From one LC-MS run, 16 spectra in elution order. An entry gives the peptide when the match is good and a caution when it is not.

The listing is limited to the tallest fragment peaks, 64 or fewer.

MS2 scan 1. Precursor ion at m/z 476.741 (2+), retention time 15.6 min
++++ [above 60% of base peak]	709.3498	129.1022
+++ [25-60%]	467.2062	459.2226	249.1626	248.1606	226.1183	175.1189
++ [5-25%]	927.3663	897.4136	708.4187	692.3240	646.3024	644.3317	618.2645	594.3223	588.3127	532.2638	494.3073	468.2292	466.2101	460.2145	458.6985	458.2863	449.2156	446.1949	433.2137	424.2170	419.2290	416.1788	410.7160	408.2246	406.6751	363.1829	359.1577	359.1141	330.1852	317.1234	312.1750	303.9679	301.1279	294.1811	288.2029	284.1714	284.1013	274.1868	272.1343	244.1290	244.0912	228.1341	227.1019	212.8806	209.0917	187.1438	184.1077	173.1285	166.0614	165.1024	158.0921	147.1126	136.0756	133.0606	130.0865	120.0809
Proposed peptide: DKN(deam)SVNFK
Confidence in the match: 0.99
Matched intensity: 40%
Ion assignments:
129.1022  y1-H2O
709.3498  y6
226.1183  b2-H2O
147.1126  y1
594.3223  y5
120.0809  immonium F
294.1811  y2
130.0865  y1-NH3
408.2246  y3
419.2290  y7^2
468.2292  parent-NH3^2
244.1290  b2
416.1788  internal N(deam)SVN
410.7160  y7-NH3^2
692.3240  y6-NH3
227.1019  b2-NH3
446.1949  b4
359.1577  b3

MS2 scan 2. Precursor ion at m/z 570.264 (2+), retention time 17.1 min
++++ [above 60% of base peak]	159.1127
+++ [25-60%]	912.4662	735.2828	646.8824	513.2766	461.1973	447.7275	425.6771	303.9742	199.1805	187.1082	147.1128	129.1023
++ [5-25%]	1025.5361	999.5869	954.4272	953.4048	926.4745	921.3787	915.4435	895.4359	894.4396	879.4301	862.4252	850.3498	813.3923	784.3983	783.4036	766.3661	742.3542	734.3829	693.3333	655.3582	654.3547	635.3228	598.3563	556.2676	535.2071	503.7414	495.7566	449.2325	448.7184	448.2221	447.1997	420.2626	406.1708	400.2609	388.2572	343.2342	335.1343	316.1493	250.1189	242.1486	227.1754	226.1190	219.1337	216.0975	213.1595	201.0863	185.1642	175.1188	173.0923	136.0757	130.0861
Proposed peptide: SVEMHHEALS
Confidence in the match: 0.98
Matched intensity: 27%
Ion assignments:
159.1127  a2
461.1973  b8^2
425.6771  b7^2
187.1082  b2
921.3787  b8
447.1997  b4
953.4048  y8
850.3498  b7
693.3333  y6
535.2071  internal EMHH
316.1493  b3
556.2676  y5
219.1337  y2

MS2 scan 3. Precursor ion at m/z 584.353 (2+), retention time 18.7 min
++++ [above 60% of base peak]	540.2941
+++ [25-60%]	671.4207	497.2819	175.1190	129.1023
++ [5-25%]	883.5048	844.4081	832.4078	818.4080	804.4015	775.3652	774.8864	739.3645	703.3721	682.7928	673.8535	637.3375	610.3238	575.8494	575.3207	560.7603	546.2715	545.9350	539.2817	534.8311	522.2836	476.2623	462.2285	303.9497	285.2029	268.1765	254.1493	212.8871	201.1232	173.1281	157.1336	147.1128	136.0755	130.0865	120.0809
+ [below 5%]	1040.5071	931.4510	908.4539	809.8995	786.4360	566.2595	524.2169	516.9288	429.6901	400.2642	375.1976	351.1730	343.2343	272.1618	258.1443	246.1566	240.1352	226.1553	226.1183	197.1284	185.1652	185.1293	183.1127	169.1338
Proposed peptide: KRPN(deam)NLVIGR
Confidence in the match: 0.60
Ion assignments:
671.4207  y6
175.1190  y1
497.2819  b4
883.5048  y8
268.1765  b2-NH3
285.2029  b2

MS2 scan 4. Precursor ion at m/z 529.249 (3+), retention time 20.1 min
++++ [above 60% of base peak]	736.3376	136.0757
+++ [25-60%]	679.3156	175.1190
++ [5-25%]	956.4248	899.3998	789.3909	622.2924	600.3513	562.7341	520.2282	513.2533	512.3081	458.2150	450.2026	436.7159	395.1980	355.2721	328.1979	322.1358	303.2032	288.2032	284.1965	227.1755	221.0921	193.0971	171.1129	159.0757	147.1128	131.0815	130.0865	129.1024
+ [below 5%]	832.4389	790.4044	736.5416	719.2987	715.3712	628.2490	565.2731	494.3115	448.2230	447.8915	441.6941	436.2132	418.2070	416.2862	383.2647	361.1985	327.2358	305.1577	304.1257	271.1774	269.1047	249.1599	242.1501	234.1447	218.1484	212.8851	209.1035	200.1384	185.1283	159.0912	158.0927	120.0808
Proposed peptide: LEERTGYGGGFNER isolated at M+1
Confidence in the match: 0.90
Matched intensity: 61%
Ion assignments:
136.0757  immonium Y
736.3376  y7
679.3156  y6
175.1190  y1
899.3998  y8
159.0757  internal TG
193.0971  internal GY-CO
956.4248  y9
221.0921  internal GY
622.2924  y5
520.2282  y10-H2O^2
131.0815  internal TG-CO
450.2026  y8^2
418.2070  y3
565.2731  y4
158.0927  y1-NH3
441.6941  y8-NH3^2
120.0808  immonium F

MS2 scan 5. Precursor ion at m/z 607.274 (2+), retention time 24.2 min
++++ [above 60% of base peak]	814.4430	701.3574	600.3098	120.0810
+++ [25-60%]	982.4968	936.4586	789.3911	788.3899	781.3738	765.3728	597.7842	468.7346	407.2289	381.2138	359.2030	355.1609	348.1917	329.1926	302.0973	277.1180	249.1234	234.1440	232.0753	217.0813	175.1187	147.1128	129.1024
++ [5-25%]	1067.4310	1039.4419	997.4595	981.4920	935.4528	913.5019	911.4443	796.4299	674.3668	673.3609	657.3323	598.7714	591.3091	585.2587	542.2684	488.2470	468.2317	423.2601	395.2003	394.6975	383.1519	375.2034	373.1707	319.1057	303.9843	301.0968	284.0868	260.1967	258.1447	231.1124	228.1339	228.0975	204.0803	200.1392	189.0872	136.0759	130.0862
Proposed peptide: SEMTPEELQK with a sodium ion in place of a proton (+21.982 Da) (unlocalised)
Confidence in the match: 0.40
Ion assignments:
129.1024  y1-H2O
147.1128  y1
765.3728  y6
217.0813  b2
130.0862  y1-NH3
997.4595  y8
189.0872  a2
1067.4310  b9
1039.4419  a9
258.1447  y2-NH3

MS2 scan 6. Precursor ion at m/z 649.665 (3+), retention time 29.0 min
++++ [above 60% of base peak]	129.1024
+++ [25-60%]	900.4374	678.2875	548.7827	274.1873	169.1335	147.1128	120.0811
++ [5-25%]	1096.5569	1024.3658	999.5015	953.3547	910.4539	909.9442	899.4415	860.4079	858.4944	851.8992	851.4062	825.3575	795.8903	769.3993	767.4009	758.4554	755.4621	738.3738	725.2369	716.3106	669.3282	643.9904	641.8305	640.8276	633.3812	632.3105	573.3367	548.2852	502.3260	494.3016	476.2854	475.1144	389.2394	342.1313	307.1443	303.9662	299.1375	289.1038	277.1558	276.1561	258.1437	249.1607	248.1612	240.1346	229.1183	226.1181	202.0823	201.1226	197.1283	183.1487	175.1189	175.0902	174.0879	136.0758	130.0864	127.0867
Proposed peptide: KVEN(deam)EDMNKDQILLEK
Confidence in the match: 0.98
Matched intensity: 34%
Ion assignments:
129.1024  y1-H2O
147.1128  y1
130.0864  y1-NH3
910.4539  y15^2 M+1
276.1561  y2
858.4944  y7
258.1437  y2-H2O
643.9904  parent-NH3^3
716.3106  b6
860.4079  y14^2
389.2394  y3
502.3260  y4
909.9442  y15^2
795.8903  y13^2
851.8992  y14-NH3^2
738.3738  y12^2
851.4062  y14-H2O^2

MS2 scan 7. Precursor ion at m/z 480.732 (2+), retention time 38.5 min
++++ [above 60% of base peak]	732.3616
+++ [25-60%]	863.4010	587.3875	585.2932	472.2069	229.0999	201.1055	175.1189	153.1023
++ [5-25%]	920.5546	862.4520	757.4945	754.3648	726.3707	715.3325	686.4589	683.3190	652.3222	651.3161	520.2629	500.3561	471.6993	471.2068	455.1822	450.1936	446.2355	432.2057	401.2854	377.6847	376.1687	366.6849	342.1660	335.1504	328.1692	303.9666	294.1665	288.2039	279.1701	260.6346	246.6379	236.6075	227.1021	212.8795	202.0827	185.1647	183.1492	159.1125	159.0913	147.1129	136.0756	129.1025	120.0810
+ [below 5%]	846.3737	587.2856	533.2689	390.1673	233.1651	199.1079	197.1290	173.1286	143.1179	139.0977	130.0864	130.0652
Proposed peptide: PMFLHC(cam)R
Confidence in the match: 0.99
Matched intensity: 44%
Ion assignments:
732.3616  y5
201.1055  a2
863.4010  y6
585.2932  y4
229.0999  b2
472.2069  y3
175.1189  y1
120.0810  immonium F
376.1687  b3
335.1504  y2
432.2057  y6^2
715.3325  y5-NH3
366.6849  y5^2
455.1822  y3-NH3
846.3737  y6-NH3

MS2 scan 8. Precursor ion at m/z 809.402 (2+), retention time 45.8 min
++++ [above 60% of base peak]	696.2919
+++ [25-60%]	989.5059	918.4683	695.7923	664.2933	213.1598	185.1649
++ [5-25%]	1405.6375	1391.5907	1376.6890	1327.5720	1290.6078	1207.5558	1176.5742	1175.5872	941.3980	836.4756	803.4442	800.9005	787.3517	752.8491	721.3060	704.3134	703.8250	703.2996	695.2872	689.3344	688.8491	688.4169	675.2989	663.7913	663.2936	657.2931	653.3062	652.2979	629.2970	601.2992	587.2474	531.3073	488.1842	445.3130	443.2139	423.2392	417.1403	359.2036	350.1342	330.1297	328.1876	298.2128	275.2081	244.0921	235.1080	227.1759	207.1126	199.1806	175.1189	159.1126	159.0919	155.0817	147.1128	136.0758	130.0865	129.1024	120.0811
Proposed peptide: IVDDWAN(deam)DGWGLKK
Confidence in the match: 0.99
Matched intensity: 40%
Ion assignments:
185.1649  a2
989.5059  y9
918.4683  y8
213.1598  b2
1405.6375  y12
803.4442  y7
688.4169  y6
129.1024  y1-H2O
159.0919  immonium W
443.2139  b4
1175.5872  y10
445.3130  y4
147.1128  y1
601.2992  a5
417.1403  internal DDW
629.2970  b5
328.1876  b3
275.2081  y2
1290.6078  y11
330.1297  internal VDD
130.0865  y1-NH3

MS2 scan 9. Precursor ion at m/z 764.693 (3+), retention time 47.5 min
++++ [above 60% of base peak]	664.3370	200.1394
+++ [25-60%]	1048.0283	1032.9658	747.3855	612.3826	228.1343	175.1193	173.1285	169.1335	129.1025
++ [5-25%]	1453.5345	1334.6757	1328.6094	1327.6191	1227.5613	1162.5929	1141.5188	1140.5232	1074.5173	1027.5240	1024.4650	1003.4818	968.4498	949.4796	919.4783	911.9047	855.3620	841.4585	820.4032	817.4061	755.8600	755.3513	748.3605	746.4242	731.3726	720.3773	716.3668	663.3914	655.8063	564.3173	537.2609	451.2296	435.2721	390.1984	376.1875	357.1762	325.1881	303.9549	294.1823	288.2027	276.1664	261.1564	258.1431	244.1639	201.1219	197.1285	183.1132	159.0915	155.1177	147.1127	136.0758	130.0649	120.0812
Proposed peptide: NIELIC(cam)QENEGENDPVLQR with a sodium ion in place of a proton (+21.982 Da) (unlocalised)
Confidence in the match: 0.40
Ion assignments:
200.1394  a2
612.3826  y5
1032.9658  y17^2
175.1193  y1
228.1343  b2
357.1762  b3
855.3620  y14^2
968.4498  y16^2
1024.4650  y17-NH3^2
911.9047  y15^2
841.4585  y7
1027.5240  y9

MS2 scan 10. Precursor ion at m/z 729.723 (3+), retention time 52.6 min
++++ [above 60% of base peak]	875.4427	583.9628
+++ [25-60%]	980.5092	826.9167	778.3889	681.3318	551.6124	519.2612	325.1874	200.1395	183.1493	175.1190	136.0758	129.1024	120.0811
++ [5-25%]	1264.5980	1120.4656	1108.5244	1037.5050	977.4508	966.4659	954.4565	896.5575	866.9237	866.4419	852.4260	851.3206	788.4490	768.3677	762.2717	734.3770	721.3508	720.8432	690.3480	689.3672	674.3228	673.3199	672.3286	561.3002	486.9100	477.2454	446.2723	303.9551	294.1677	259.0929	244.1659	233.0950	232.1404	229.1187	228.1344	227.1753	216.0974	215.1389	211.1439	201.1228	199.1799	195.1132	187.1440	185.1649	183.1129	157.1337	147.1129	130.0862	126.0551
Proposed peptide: NLPLPPPPPPR(me)GGDLMAYDR
Confidence in the match: 0.35
Ion assignments:
875.4427  y16^2
778.3889  y14^2
200.1395  a2
826.9167  y15^2
175.1190  y1
325.1874  b3
136.0758  immonium Y
980.5092  y18^2
183.1493  internal LP-CO
681.3318  y12^2
211.1439  internal LP
228.1344  b2
721.3508  y13-NH3^2
195.1132  internal PP
768.3677  y6
866.9237  y16-NH3^2
201.1228  internal DL-CO
866.4419  y16-H2O^2
229.1187  internal DL
672.3286  y12-H2O^2

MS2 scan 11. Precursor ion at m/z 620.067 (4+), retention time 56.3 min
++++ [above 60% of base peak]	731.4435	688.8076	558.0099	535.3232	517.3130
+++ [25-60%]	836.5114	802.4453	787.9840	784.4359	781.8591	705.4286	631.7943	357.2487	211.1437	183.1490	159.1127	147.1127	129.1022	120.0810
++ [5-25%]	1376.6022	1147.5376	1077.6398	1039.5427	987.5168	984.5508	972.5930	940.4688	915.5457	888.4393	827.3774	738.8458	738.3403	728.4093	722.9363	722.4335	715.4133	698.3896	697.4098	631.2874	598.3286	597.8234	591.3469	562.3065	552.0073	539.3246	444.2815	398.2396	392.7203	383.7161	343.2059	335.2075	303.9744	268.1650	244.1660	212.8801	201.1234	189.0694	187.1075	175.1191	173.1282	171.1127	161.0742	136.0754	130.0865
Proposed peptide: KGIAFPTSISVN(deam)NC(cam)VC(cam)HFSPLK
Confidence in the match: 0.55
Lower-ranked matches: KGIAFPTSISVNN(deam)C(cam)VC(cam)HFSPLK 0.40
Too few site-determining ions to place the modification firmly.
Ion assignments (best match):
688.8076  y11^2
517.3130  b5
357.2487  y3
781.8591  y13^2
802.4453  b8
784.4359  b8-H2O
129.1022  y1-H2O
147.1127  y1
120.0810  immonium F
888.4393  y7
444.2815  y4
738.8458  y12^2 M+1
715.4133  b7
1376.6022  y11
738.3403  y12^2
392.7203  b8-H2O^2
697.4098  b7-H2O
130.0865  y1-NH3
987.5168  y8
698.3896  b7-NH3
984.5508  b10-H2O
728.4093  y6
1147.5376  y9
591.3469  y5

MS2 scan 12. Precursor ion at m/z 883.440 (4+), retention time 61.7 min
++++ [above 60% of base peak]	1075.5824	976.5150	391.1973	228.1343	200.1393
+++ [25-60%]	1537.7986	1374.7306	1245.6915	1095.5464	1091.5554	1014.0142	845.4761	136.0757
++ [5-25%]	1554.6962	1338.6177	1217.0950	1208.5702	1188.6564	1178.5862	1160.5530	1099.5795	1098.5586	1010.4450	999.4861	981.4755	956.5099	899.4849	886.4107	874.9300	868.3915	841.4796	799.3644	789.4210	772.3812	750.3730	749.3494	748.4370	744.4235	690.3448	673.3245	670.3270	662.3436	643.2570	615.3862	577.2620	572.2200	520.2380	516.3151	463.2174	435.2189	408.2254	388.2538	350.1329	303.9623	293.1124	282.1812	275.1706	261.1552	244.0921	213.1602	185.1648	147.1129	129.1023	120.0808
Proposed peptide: FAHTNVESLVNEYDDN(deam)GEGIILFRPSHLTNK
Confidence in the match: 0.90
Matched intensity: 27%
Ion assignments:
136.0757  immonium Y
1014.0142  y18^2
1095.5464  y19^2
999.4861  b9
1217.0950  y21^2
981.4755  b9-H2O
886.4107  b8
868.3915  b8-H2O
841.4796  y15^2
147.1129  y1
129.1023  y1-H2O
1098.5586  b10
956.5099  y17^2
244.0921  internal GEG
1099.5795  y9
261.1552  y2
670.3270  b6
799.3644  b7
1208.5702  y21-NH3^2
120.0808  immonium F
748.4370  y13^2

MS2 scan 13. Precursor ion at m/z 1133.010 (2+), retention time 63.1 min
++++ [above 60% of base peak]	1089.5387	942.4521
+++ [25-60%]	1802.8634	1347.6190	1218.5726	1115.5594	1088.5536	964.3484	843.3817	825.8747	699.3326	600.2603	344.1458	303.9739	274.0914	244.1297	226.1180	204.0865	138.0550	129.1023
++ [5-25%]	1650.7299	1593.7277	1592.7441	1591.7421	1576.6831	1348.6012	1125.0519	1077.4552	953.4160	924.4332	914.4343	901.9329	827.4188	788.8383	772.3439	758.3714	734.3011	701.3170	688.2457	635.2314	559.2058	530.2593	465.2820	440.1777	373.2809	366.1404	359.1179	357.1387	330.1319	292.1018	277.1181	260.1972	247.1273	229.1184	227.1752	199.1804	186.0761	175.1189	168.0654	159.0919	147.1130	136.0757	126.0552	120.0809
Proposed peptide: DKPSGDTAAVFEEGGDVDDLLD
Confidence in the match: 0.99
Matched intensity: 40%
Ion assignments:
942.4521  b10
1089.5387  b11
843.3817  b9
600.2603  b6
1218.5726  b12
1347.6190  b13
226.1180  b2-H2O
244.1297  b2
344.1458  internal DDL
772.3439  b8
247.1273  y2
357.1387  internal PSGD
788.8383  b16^2
120.0809  immonium F
1576.6831  b16
701.3170  b7
229.1184  y2-H2O
359.1179  internal EGGD
330.1319  internal DVD
953.4160  b19^2
924.4332  b10-H2O

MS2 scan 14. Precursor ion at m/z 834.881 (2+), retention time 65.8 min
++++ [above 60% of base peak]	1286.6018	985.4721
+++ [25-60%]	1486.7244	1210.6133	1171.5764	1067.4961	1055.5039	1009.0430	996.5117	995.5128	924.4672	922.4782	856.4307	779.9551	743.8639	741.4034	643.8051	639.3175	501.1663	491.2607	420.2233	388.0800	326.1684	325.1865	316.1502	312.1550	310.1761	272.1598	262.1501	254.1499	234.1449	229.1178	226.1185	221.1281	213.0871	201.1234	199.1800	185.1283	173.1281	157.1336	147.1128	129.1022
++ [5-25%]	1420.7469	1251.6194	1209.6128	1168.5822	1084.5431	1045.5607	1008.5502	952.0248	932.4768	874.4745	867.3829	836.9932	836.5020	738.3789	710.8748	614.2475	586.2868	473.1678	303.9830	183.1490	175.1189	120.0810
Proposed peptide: C(pyrocam)DEILMEEIKDYK
Confidence in the match: 0.40
Ion assignments:
501.1663  b4
388.0800  b3
129.1022  y1-H2O
1055.5039  y8
310.1761  y2
924.4672  y7
147.1128  y1
1168.5822  y9
473.1678  a4
614.2475  b5

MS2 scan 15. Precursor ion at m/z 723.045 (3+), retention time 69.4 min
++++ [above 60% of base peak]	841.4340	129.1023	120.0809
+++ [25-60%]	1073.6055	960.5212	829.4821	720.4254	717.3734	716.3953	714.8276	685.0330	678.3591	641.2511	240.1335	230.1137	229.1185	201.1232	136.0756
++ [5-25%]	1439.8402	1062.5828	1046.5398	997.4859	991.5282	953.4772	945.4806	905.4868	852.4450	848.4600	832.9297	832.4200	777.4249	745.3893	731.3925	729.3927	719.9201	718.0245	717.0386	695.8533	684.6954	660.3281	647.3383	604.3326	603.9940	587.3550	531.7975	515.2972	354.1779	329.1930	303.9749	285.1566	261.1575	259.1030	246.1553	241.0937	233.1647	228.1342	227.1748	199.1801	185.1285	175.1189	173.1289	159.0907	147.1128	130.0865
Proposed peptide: DLEKPFLLPVEAVYSVPGR plus a calcium ion in place of two protons (+37.947 Da), site not determined
Confidence in the match: 0.90
Ion assignments:
841.4340  y15^2
120.0809  immonium F
136.0756  immonium Y
201.1232  a2
717.3734  parent-NH3^3
678.3591  y6
685.0330  y18^3 M+1
229.1185  b2
175.1189  y1
717.0386  parent-H2O^3
684.6954  y18^3
848.4600  y8
604.3326  y16^3 M+1
745.3893  b13^2
660.3281  b11^2
832.9297  y15-NH3^2
515.2972  y5
329.1930  y3
695.8533  b12^2
777.4249  y7
603.9940  y16^3
832.4200  y15-H2O^2
905.4868  y16^2

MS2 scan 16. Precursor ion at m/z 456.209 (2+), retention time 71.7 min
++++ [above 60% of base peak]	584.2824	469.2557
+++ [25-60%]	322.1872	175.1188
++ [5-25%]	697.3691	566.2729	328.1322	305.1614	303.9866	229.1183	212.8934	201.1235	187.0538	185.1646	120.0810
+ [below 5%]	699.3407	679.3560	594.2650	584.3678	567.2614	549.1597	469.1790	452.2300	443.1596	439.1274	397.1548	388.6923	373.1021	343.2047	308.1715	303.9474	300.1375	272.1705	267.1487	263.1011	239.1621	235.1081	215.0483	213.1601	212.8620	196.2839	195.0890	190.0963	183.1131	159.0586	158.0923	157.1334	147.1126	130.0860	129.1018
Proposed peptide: C(pyrocam)ALDFFR
Confidence in the match: 0.75
Ion assignments:
584.2824  y4
469.2557  y3
175.1188  y1
322.1872  y2
187.0538  a2
229.1183  internal LD
120.0810  immonium F
328.1322  b3
697.3691  y5
305.1614  y2-NH3
566.2729  y4-H2O
201.1235  internal LD-CO
443.1596  b4
158.0923  y1-NH3
567.2614  y4-NH3
215.0483  b2
300.1375  a3
452.2300  y3-NH3
263.1011  internal DF
235.1081  internal DF-CO
679.3560  y5-H2O

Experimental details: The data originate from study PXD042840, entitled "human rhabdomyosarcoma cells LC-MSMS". Sample origin: Homo sapiens. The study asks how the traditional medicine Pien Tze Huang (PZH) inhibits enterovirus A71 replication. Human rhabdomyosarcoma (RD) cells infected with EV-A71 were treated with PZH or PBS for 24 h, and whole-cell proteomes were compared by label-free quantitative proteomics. Recorded for this sample: strain: RD cell line; EV-A71 strain H; material: cells; medium: DMEM with 2% FBS; treatment: EV-A71 infection + vehicle (PBS); dose: MOI 0.01; time: 24 h. For digestion, trypsin was used. The instrument in this experiment was Q Exactive HF; ions were fragmented by HCD.